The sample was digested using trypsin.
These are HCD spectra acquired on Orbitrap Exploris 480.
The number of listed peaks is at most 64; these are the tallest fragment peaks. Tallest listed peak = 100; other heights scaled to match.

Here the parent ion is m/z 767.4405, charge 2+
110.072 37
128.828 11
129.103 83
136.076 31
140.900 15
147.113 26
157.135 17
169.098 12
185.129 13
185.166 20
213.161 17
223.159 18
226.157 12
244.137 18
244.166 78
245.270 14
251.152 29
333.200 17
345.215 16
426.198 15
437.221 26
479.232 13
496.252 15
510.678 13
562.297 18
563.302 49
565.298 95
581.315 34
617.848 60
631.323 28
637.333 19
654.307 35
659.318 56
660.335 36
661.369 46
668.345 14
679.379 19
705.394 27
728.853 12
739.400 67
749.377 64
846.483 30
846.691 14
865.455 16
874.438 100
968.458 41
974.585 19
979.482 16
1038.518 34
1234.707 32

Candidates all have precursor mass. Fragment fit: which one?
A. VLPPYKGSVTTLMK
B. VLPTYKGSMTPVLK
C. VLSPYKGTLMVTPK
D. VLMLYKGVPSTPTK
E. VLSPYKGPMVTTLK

VLSPYKGTLMVTPK, candidate C.

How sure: 0.99
Peak annotations:
ion	m/z
y1-H2O	129.103
immonium Y	136.076
y1	147.113
a2	185.166
b2	213.161
y2-H2O	226.157
y2	244.166
y3	345.215
y11^2+	617.848
y12^2+	661.369
b8	846.483
y9	974.585
y11	1234.707
Another precursor seems to contribute: KGFYYPPDPASYK/2 at m/z 766.88, with y5 565.298, b5 659.318, y8 874.438, b8 968.458